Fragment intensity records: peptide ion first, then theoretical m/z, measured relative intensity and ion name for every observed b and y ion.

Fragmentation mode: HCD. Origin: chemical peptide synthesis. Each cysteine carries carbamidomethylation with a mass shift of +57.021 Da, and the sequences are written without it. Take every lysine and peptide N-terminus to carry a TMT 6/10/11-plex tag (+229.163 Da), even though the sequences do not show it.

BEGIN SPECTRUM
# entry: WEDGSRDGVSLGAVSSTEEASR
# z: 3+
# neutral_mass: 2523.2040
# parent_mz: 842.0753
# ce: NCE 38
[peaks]
175.119(55.0%) y1
262.151(7.0%) y2
333.188(35.0%) y3
416.250(16.0%) b1
462.231(29.0%) y4
480.740(7.0%) b6^2+
538.254(31.0%) b7^2+
545.292(16.0%) b2
566.765(7.0%) b8^2+
591.273(6.0%) y5
616.299(5.0%) b9^2+
659.815(16.0%) b10^2+
660.319(76.0%) b3
692.321(9.0%) y6
716.357(13.0%) b11^2+
717.341(8.0%) b4
744.868(27.0%) b12^2+
779.353(19.0%) y7
780.386(53.0%) b13^2+
804.373(10.0%) b5
829.920(28.0%) b14^2+
866.385(43.0%) y8
873.436(18.0%) b15^2+
904.443(3.0%) y18^2+
916.952(8.0%) b16^2+
932.953(100.0%) y19^2+
965.453(19.0%) y9
967.476(7.0%) b17^2+
990.467(10.0%) y20^2+
1031.998(11.0%) b18^2+
1036.491(10.0%) y10
1054.988(12.0%) y21^2+
1075.501(5.0%) b7
1093.512(32.0%) y11
1096.519(12.0%) b19^2+
1132.037(3.0%) b20^2+
1132.522(5.0%) b8
1175.553(17.0%) b21^2+
1206.596(10.0%) y12
1293.628(15.0%) y13
1449.718(12.0%) y15
1564.745(3.0%) y16
END SPECTRUM

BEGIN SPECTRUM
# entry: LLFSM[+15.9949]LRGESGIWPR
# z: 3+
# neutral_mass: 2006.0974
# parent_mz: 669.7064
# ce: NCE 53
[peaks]
175.119(60.0%) y1
272.172(33.0%) y2
343.254(100.0%) b1
456.338(63.0%) b2
458.251(6.0%) y3
571.335(2.0%) y4
603.407(28.0%) b3
628.357(6.0%) y5
690.439(18.0%) b4
715.389(12.0%) y6
844.431(4.0%) y7
901.453(11.0%) y8
END SPECTRUM

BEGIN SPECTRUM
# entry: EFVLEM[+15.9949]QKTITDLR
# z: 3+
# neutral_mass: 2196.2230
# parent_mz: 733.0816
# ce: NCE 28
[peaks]
175.119(5.0%) y1
288.203(100.0%) y2
718.434(5.0%) b4
847.476(5.0%) b5
955.521(45.0%) b12^2+
END SPECTRUM

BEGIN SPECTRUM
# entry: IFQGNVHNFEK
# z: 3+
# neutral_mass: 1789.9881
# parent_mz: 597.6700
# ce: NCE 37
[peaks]
343.254(18.0%) b1
376.276(32.0%) y1
452.248(17.0%) y5^2+
490.323(19.0%) b2
505.318(29.0%) y2
513.290(11.0%) b7^2+
570.312(14.0%) b8^2+
587.314(2.0%) y8^2+
618.381(19.0%) b3
643.846(2.0%) b9^2+
652.387(48.0%) y3
675.403(25.0%) b4
708.367(1.0%) b10^2+
724.878(3.0%) y10^2+
766.430(68.0%) y4
789.446(100.0%) b5
888.514(52.0%) b6
903.489(16.0%) y5
1002.557(1.0%) y6
1025.573(2.0%) b7
1173.621(1.0%) y8
END SPECTRUM

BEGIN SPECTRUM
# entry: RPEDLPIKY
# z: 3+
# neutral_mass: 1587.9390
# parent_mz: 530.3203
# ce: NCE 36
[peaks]
182.081(2.0%) y1
193.639(1.0%) b1^2+
306.687(8.0%) b3^2+
364.200(100.0%) b4^2+
375.242(5.0%) y4^2+
386.271(5.0%) b1
420.742(11.0%) b5^2+
469.269(15.0%) b6^2+
525.811(6.0%) b7^2+
539.339(33.0%) y2
612.367(2.0%) b3
652.423(14.0%) y3
704.440(2.0%) b8^2+
727.394(17.0%) b4
749.476(35.0%) y4
840.478(7.0%) b5
862.560(17.0%) y5
977.587(1.0%) y6
1050.615(3.0%) b7
1203.682(1.0%) y8
END SPECTRUM